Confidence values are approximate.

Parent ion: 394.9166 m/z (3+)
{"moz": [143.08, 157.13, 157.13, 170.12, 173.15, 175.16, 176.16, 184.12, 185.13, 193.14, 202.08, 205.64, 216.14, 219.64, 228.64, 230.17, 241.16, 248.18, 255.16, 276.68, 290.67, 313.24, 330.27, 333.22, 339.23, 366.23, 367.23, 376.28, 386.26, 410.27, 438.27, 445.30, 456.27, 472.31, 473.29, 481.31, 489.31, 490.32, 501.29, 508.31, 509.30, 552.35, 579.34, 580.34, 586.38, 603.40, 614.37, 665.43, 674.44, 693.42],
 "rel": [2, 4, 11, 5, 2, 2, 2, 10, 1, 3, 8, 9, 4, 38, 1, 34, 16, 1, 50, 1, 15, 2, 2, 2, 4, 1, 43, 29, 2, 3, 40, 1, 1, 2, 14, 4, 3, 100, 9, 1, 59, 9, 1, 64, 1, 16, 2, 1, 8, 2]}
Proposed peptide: [TMT6plex]-HAAAINK[TMT6plex]
Match probability: 0.99
Modifications: a TMT 6/10/11-plex tag on the N-terminus and a TMT 6/10/11-plex tag on K7; Molecular formula: C47[13C]8H93N13[15N]2O13; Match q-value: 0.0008; Protein match: Urocanate hydratase (hutU, A0AAD0YSD7); Measured neutral mass: 1181.728 Da
Peak assignments: 143.08 int. AA, 157.13 int. AI-CO, 184.12 b(1)++, 185.13 int. AI, 219.64 b(2)++, 230.17 cleaved tag, 255.16 b(3)++, 290.67 b(4)++, 339.23 a(1), 367.23 b(1), 376.28 y(1), 410.27 a(2), 438.27 b(2), 472.31 y(2)-H2O, 473.29 y(2)-NH3, 481.31 a(3), 490.32 y(2), 509.30 b(3), 552.35 a(4), 580.34 b(4), 586.38 y(3)-NH3, 603.40 y(3), 665.43 a(5), 674.44 y(4), 693.42 b(5)

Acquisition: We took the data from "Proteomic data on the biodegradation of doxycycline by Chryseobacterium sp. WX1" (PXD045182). Sample species: Chryseobacterium sp. P567. The sample: strain: WX1; material: cells; time: 24 h; medium: doxycycline degradation medium. The proteins had been digested by trypsin. How were the spectra acquired? On Orbitrap Exploris 480, using HCD.